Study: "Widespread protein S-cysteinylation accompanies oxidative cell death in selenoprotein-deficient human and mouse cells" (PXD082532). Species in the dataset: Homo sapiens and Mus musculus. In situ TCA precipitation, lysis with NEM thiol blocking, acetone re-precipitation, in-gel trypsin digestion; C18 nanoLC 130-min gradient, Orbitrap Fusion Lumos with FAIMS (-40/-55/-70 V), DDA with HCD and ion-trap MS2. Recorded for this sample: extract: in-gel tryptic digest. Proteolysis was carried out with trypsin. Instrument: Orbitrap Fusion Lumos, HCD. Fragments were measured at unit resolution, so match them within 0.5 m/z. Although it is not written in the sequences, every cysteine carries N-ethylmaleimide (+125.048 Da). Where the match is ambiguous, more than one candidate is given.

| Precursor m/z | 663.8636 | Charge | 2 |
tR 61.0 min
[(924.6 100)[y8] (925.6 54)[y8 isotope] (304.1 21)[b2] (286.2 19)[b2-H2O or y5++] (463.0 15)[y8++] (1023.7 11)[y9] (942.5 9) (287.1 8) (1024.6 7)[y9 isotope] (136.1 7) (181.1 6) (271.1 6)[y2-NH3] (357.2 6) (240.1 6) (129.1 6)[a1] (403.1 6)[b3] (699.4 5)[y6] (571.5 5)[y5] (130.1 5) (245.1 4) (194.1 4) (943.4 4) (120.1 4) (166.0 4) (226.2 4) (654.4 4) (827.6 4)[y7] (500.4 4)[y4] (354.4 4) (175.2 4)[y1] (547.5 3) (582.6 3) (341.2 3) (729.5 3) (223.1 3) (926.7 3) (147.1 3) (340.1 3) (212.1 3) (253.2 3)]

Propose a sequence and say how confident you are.
(+42.01)-NM(+15.99)VPQQALVIR, 85%

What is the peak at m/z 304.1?
You are looking at b2 at m/z 304.1, which corresponds to the first 2 residues (NM), charge 1+.

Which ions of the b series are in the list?
b2 and b3.